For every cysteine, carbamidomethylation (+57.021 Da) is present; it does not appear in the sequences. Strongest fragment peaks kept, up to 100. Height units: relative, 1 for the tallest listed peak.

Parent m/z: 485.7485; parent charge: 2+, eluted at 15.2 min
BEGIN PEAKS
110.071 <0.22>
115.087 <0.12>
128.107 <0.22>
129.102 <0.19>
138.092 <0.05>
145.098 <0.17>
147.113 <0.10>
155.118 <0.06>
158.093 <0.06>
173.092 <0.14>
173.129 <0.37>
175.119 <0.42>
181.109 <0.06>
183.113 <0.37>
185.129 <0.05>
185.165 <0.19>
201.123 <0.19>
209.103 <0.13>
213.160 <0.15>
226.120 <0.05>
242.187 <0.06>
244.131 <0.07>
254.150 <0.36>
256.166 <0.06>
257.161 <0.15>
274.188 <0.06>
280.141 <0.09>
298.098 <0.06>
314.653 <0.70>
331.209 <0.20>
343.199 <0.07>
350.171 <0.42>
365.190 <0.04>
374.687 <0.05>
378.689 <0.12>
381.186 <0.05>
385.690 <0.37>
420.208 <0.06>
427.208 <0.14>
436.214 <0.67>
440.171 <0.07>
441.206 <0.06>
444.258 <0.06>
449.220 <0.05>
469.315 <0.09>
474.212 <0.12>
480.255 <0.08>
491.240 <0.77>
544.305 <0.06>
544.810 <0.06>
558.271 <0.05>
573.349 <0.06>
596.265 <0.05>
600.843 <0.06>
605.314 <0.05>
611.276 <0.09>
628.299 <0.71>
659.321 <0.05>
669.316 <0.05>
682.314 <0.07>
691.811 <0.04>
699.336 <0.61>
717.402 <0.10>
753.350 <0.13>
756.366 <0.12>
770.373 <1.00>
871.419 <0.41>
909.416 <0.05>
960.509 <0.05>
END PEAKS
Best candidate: VTAAHCGVR - secure
Modified residues: only the fixed ones
Formula: C39H67N15O12S
Calculated monoisotopic mass: 969.4814 Da
Precursor error: +1.0 ppm
Explained intensity: 79%
Cleavages seen: 8 of 8
Annotated peaks:
m/z 110.07: immonium H
m/z 145.10: internal-TA-CO
m/z 158.09: y1-NH3
m/z 173.09: internal-TA
m/z 173.13: a2
m/z 175.12: y1
m/z 181.11: internal-AH-CO
m/z 183.11: b2-H2O
m/z 201.12: b2
m/z 209.10: internal-AH
m/z 226.12: internal-TAA-H2O
m/z 244.13: internal-TAA
m/z 254.15: b3-H2O
m/z 257.16: y2-NH3
m/z 274.19: y2
m/z 280.14: internal-AAH
m/z 298.10: internal-HC
m/z 314.65: y5²⁺
m/z 331.21: y3
m/z 343.20: b4
m/z 350.17: y6²⁺
m/z 381.19: internal-TAAH
m/z 385.69: y7²⁺
m/z 427.21: y8-H2O²⁺
m/z 436.21: y8²⁺
m/z 440.17: internal-AAHC
m/z 474.21: y4-NH3
m/z 480.26: b5
m/z 491.24: y4
m/z 611.28: y5-NH3
m/z 628.30: y5
m/z 682.31: y6-NH3
m/z 699.34: y6
m/z 753.35: y7-NH3
m/z 770.37: y7
m/z 871.42: y8

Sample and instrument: The biological material was derived from Homo sapiens. The sample: clinical group: histologically normal; time: adult; material: pancreas; extract: basic reversed-phase peptide fractionation; method: basic reversed-phase fractionation, LTQ Orbitrap Elite; fraction: 03. The peptide ions were fragmented by HCD.